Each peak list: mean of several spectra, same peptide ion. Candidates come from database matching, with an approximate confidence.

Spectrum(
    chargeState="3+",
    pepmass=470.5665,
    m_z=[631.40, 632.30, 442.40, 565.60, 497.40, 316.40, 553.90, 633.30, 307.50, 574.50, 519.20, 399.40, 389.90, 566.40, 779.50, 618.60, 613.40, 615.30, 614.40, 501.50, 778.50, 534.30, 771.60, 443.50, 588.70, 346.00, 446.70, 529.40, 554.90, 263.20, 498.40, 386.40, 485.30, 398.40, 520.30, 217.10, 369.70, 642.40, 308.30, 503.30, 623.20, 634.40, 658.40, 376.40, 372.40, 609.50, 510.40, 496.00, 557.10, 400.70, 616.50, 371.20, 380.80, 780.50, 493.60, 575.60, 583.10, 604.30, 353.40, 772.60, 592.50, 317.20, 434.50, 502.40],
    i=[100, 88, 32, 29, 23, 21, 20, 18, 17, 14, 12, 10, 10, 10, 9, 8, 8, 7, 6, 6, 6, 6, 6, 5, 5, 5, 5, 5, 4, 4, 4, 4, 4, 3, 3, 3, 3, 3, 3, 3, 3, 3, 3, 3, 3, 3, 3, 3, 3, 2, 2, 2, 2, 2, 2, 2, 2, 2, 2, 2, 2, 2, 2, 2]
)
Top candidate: FDQQLFPSYHK 99%
Modified residues: none
Chemical formula: C67H92N16O18
Explained intensity: 37%
Protein's organism: Schizosaccharomyces pombe
Residues the ladder does not order: F1-D2, S8-K11
Identified fragments: 263.20 b2 | 316.40 y5²⁺ | 389.90 y6²⁺ | 519.20 b4 | 520.30 b4 iso1 | 534.30 y4 | 565.60 y9-H2O²⁺ | 574.50 y9²⁺ | 631.40 y5 | 778.50 y6 | 779.50 b6 | 780.50 b6 iso1

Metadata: Source species: Schizosaccharomyces pombe. MS/MS fragmentation: CID. Fragment masses are of low resolution, good to about 0.5 m/z.